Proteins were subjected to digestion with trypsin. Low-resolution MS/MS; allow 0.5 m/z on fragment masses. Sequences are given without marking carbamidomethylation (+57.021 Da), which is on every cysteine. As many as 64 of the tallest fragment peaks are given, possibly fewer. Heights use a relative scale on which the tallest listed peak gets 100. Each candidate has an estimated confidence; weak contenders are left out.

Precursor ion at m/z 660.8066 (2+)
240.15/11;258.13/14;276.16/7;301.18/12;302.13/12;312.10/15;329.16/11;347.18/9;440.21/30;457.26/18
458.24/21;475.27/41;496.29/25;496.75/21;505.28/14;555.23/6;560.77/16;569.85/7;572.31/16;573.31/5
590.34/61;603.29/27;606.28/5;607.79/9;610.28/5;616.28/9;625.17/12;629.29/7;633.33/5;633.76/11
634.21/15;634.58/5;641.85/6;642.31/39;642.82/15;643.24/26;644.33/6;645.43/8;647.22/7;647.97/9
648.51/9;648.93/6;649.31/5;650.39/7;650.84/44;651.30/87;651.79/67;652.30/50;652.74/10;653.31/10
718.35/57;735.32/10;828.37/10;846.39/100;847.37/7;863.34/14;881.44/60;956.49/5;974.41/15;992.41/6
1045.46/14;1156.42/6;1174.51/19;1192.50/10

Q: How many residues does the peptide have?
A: A total of 11 residues.

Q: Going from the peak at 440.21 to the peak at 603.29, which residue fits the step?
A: The separation is 163.08, consistent with tyrosine (Y) at residue mass 163.06.

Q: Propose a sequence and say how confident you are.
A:
1. (-17.03)-QAEQYKDQAEK (prob. 0.99)

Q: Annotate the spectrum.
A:
258.13 → y2-H2O
276.16 → y2
312.10 → b3
329.16 → y3-H2O
347.18 → y3
440.21 → b4
457.26 → y4-H2O
458.24 → y4-NH3
475.27 → y4
496.29 → y8-H2O++
505.28 → y8++
569.85 → y9++
572.31 → y5-H2O
590.34 → y5
603.29 → b5
651.79 → precursor-H2O++
718.35 → y6
828.37 → b7-H2O
846.39 → b7
847.37 → b7 13C
881.44 → y7
956.49 → b8-H2O
974.41 → b8
992.41 → y8-NH3
1045.46 → b9
1156.42 → b10-H2O
1174.51 → b10

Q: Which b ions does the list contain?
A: b3, b4, b5, b7, b8, b9 and b10.

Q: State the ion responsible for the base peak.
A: m/z 846.39 is labelled b7, which refers to the first 7 residues (QAEQYKD), charge 1+.

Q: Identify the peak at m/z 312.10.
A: The peak at m/z 312.10 comes from b3, that is, the first 3 residues (QAE), charge 1+.